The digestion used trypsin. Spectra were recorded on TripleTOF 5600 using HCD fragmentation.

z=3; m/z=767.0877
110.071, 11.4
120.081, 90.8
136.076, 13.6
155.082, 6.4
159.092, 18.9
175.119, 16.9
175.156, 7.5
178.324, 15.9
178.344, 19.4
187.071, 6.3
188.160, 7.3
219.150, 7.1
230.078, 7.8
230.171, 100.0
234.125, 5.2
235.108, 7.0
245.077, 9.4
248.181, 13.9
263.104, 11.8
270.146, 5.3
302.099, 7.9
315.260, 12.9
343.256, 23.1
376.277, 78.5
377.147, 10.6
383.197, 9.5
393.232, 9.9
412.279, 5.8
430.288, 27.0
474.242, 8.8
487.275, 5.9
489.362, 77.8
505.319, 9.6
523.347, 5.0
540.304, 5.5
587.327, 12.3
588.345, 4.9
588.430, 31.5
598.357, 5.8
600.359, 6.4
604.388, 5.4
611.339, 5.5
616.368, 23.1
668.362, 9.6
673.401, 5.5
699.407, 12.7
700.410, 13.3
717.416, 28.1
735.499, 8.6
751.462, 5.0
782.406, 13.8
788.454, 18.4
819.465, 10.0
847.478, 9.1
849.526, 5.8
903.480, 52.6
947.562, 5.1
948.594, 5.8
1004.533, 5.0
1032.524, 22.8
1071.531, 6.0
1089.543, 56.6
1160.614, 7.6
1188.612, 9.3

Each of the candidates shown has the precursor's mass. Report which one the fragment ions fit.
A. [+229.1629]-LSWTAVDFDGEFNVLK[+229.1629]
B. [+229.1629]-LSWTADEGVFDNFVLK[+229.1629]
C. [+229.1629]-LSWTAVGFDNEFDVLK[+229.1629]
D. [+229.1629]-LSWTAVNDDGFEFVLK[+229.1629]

B, which is [+229.1629]-LSWTADEGVFDNFVLK[+229.1629].

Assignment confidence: 99%
Explained peaks: {"immonium F": 120.081, "immonium W": 159.092, "internal AD": 187.071, "internal DN": 230.078, "intact tag": 230.171, "internal FD-CO": 235.108, "internal DE": 245.077, "internal FD": 263.104, "internal DEG": 302.099, "a1": 315.260, "b1": 343.256, "y1": 376.277, "internal FDN": 377.147, "b2-H2O": 412.279, "b2": 430.288, "y2": 489.362, "y3": 588.430, "b3-H2O": 598.357, "b3": 616.368, "b4-H2O": 699.407, "b4": 717.416, "y4": 735.499, "b5": 788.454, "b6": 903.480, "a7": 1004.533, "b7": 1032.524, "b8-H2O": 1071.531, "b8": 1089.543, "a9": 1160.614, "b9": 1188.612}